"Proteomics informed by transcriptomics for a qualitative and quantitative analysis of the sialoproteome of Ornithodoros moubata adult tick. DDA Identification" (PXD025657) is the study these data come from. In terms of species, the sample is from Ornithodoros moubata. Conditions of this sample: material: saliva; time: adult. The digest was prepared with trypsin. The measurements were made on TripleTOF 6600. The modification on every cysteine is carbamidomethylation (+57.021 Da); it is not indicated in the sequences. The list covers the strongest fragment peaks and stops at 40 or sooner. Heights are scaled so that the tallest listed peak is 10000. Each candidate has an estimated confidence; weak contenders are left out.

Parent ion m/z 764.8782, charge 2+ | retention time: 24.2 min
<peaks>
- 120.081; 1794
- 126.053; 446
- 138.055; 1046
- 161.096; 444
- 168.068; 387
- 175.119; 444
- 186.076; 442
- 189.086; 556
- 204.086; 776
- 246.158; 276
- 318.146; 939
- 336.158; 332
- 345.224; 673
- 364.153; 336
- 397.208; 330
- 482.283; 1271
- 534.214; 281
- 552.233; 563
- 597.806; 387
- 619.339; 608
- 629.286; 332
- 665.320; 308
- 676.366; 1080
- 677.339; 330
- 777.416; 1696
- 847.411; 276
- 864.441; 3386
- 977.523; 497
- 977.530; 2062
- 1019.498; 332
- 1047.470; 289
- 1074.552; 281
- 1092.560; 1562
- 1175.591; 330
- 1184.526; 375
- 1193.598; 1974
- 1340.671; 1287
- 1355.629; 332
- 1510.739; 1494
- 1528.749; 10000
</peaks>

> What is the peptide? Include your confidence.
TSFTDLSTGHHVAR
Posterior probability: 0.99
Runners-up: none

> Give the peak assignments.
immonium F at 120.081 | y1 at 175.119 | b2 at 189.086 | y2 at 246.158 | b3-H2O at 318.146 | b3 at 336.158 | y3 at 345.224 | internal FTD at 364.153 | y4 at 482.283 | b5-H2O at 534.214 | b5 at 552.233 | y5 at 619.339 | b6 at 665.320 | y6 at 676.366 | y7 at 777.416 | y8-NH3 at 847.411 | y8 at 864.441 | y9 at 977.530 | b10 at 1047.470 | y10-H2O at 1074.552 | y10 at 1092.560 | y11-H2O at 1175.591 | b11 at 1184.526 | y11 at 1193.598 | y12 at 1340.671 | p at 1528.749

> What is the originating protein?
Transmembrane protein 41B (A0A1Z5L6K6), residues 196 to 209.

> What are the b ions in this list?
b2, b3, b5, b6, b10 and b11.

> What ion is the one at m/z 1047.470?
The ion at m/z 1047.470 is b10, corresponding to the first 10 residues (TSFTDLSTGH), charge 1+.

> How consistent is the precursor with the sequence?
Referenced to the computed m/z of 764.8788, the error is -0.8 ppm.